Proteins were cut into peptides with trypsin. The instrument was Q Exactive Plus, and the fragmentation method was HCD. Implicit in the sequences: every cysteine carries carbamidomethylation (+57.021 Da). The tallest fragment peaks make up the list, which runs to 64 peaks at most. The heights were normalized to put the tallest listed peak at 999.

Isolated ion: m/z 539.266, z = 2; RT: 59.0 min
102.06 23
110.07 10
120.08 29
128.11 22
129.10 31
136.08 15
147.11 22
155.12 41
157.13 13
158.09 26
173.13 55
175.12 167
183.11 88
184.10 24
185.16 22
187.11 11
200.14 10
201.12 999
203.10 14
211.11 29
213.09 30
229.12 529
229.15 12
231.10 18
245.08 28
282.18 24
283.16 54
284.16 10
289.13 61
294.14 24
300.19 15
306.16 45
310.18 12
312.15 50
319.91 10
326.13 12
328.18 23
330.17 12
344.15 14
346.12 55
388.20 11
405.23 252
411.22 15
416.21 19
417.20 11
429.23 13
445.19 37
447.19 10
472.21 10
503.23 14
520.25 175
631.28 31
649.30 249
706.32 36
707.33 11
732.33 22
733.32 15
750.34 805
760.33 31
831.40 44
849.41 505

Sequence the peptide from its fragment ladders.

Since the precursor at m/z 539.266 has charge 2+, its neutral mass is 1076.517 Da.

Series: y; read from: C-terminus; start: water plus a proton (19.018):
y1 175.12: +156.10 = R
y2 306.16: +131.04 = M
y3 405.23: +99.07 = V
y4 520.25: +115.02 = D
y5 649.30: +129.05 = E
y6 750.34: +101.04 = T
y7 849.41: +99.07 = V
Subtract the last y ion from the whole peptide (MH+): 228.11 = tentatively D + L/I, or E + V, order unknown

b series, read from the N-terminus, starting from a proton (1.007):
b2 229.12: +228.11 = tentatively D + L/I, or E + V, or M + P, order unknown
b3 328.18: +99.06 = V
b4 429.23: +101.05 = T

The steps fix [228.11]VTEDVMR, where a mass stands for residues that they leave open.

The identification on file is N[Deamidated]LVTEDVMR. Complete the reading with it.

The gap of 228.11 is N[Deamidated]L, calculated 228.111.
Whole peptide: calculated 1076.517 Da, measured 1076.517.

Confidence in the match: 0.98
Identified fragments:
m/z 201.12: a2
m/z 750.34: y6
m/z 229.12: b2
m/z 849.41: y7
m/z 405.23: y3
m/z 649.30: y5
m/z 520.25: y4
m/z 175.12: y1
m/z 289.13: y2-NH3
m/z 346.12: int(TED)
m/z 312.15: int(VTE-H2O)
m/z 306.16: y2
m/z 831.40: y7-H2O
m/z 445.19: int(VTED)
m/z 631.28: y5-H2O
m/z 213.09: int(TE-H2O)
m/z 211.11: b2-H2O
m/z 245.08: int(ED)
m/z 158.09: y1-NH3
m/z 328.18: b3
m/z 102.06: imm. E
m/z 732.33: y6-H2O
m/z 416.21: y7-H2O++
m/z 231.10: int(TE)
m/z 733.32: y6-NH3
m/z 411.22: b4-H2O
m/z 300.19: a3
m/z 203.10: int(TE-CO)
m/z 344.15: int(EDV)
m/z 503.23: y4-NH3
m/z 429.23: b4
m/z 330.17: int(VTE)
m/z 310.18: b3-H2O
m/z 326.13: int(EDV-H2O)
m/z 388.20: y3-NH3